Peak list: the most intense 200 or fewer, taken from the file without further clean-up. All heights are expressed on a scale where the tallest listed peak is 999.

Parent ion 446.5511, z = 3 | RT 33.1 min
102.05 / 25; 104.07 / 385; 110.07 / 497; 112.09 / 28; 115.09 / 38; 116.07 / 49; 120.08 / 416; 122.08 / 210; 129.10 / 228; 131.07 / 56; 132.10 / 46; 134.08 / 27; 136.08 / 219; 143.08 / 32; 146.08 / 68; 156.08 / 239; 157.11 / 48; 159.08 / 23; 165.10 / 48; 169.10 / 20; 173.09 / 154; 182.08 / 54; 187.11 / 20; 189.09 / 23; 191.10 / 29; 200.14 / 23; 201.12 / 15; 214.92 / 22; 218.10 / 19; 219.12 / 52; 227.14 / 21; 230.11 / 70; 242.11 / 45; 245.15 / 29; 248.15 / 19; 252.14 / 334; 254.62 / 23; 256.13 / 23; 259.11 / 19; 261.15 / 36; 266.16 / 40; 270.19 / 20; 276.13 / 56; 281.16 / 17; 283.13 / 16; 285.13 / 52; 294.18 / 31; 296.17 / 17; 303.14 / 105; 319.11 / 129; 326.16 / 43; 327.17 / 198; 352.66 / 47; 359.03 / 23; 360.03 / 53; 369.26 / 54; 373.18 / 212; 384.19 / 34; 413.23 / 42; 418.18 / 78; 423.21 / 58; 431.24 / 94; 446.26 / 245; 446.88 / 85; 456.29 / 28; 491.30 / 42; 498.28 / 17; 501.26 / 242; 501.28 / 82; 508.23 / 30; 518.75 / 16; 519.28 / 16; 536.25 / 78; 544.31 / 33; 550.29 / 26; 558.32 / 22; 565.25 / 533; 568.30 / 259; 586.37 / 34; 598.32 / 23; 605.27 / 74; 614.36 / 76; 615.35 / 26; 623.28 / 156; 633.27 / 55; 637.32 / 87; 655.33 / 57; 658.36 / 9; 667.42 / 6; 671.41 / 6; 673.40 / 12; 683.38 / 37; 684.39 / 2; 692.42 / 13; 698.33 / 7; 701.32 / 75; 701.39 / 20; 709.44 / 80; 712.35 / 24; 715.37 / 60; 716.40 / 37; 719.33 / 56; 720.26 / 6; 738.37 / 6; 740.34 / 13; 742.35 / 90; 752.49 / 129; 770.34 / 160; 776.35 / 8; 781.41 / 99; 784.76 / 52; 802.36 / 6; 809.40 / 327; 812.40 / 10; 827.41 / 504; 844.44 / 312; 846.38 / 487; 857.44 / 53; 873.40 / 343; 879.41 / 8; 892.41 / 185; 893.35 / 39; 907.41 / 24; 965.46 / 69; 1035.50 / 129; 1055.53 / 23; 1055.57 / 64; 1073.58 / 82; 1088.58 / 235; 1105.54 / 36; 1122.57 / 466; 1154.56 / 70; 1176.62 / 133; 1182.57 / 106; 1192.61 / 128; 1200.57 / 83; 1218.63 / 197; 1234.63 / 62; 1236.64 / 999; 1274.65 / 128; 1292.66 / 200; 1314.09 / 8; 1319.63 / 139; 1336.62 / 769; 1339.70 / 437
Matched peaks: immonium H (110.07), immonium F (120.08), y4 (568.30), y1 (156.08), immonium Y (136.08), b3 (373.18), b6 (770.34), b5 (623.28), b8 (1035.50), b9 (1182.57), y2 (303.14), y3 (431.24), a6 (742.35), b4 (536.25), b5-H2O (605.27), y7 (965.46), y5 (715.37), y2-H2O (285.13), y3-H2O (413.23), immonium R-NH3 (112.09), y4-H2O (550.29), b7 (907.41), a7 (879.41)
Likeliest peptide: RTDYSFHKFH
Certainty: 99%
Modified residues: none | Mass error: +0.2 ppm | Intensity explained: 20% | Observed mass: 1336.631 Da | Order not shown by the fragments: R1-D3

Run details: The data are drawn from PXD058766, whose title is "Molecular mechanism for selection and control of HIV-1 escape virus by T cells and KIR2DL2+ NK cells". The study's record names Homo sapiens and Human immunodeficiency virus 1. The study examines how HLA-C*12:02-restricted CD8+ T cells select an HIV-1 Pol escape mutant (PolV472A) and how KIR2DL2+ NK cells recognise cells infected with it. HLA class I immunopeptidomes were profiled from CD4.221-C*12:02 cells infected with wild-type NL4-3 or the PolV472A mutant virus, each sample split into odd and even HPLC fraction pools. The peptides under study were measured in the absence of a protease digestion step. Spectrometer: Q Exactive HF.